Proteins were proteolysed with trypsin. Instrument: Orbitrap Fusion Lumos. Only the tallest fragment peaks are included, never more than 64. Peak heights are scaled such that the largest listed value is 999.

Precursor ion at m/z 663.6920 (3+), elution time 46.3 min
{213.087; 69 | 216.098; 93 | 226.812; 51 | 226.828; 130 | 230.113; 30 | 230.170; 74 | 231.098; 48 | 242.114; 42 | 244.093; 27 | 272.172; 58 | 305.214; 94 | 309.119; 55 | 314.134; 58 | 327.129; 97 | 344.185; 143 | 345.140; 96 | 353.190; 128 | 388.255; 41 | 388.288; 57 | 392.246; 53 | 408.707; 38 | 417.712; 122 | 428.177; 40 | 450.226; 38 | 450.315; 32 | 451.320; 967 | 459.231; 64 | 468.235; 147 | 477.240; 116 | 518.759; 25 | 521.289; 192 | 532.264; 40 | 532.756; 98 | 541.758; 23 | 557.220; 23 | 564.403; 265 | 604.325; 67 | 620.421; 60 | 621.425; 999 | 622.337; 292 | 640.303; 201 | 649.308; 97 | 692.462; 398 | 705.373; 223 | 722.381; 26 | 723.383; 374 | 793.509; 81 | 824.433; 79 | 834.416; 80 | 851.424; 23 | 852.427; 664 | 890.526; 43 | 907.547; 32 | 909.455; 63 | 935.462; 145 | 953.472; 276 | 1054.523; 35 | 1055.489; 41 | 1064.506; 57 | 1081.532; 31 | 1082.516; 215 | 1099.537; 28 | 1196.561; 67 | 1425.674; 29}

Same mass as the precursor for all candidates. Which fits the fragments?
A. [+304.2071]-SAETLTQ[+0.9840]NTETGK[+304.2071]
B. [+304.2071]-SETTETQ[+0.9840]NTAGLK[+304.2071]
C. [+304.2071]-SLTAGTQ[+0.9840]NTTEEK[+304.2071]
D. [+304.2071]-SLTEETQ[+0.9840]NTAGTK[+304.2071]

Option: B; peptide: [+304.2071]-SETTETQ[+0.9840]NTAGLK[+304.2071].

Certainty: firm
Assigned peaks:
m/z 213.087: internal ET-H2O
m/z 216.098: internal NT
m/z 230.113: internal TAG
m/z 231.098: internal ET
m/z 244.093: internal Q[+0.9840]N
m/z 305.214: tag ion
m/z 327.129: internal TQ[+0.9840]N-H2O
m/z 345.140: internal TQ[+0.9840]N
m/z 388.255: y5-H2O^2
m/z 392.246: b1
m/z 451.320: y1
m/z 521.289: b2
m/z 564.403: y2
m/z 604.325: b3-H2O
m/z 621.425: y3
m/z 622.337: b3
m/z 692.462: y4
m/z 705.373: b4-H2O
m/z 723.383: b4
m/z 793.509: y5
m/z 824.433: a5
m/z 834.416: b5-H2O
m/z 852.427: b5
m/z 890.526: y6-NH3
m/z 907.547: y6
m/z 935.462: b6-H2O
m/z 953.472: b6
m/z 1054.523: a7
m/z 1064.506: b7-H2O
m/z 1082.516: b7
m/z 1196.561: b8
m/z 1425.674: b11